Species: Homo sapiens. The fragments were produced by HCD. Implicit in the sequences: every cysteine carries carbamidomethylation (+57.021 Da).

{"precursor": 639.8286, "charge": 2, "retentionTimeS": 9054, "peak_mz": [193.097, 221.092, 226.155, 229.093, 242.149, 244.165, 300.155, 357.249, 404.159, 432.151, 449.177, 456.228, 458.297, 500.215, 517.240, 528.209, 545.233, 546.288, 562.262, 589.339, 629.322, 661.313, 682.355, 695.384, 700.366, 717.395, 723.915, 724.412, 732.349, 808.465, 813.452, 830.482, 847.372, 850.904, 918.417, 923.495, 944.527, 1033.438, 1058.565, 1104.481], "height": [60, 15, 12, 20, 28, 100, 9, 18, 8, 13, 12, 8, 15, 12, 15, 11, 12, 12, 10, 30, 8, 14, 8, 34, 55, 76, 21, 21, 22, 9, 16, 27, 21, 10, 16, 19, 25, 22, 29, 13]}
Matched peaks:
244.165 y2
717.395 y6
193.097 a2
700.366 y6-NH3
589.339 y5
1058.565 y9
242.149 internal IQ
830.482 y7
944.527 y8
229.093 internal NN
357.249 y3
813.452 y7-NH3
458.297 y4
221.092 b2
432.151 b4-NH3
545.233 b5-NH3
226.155 y2-H2O
449.177 b4
562.262 b5
Best hit: GYNNIQMTLPK (confident, 99%)
Calculated mass: 1277.6438 Da
Mass error: -0.9 ppm
Intensity explained: 65%
Bonds covered: 8 of 10
Protein match: Phenylalanine--tRNA ligase beta subunit (FARSB, Q9NSD9)
Residues: 373-383
Taxon: Homo sapiens
Observed mass: 1277.643 Da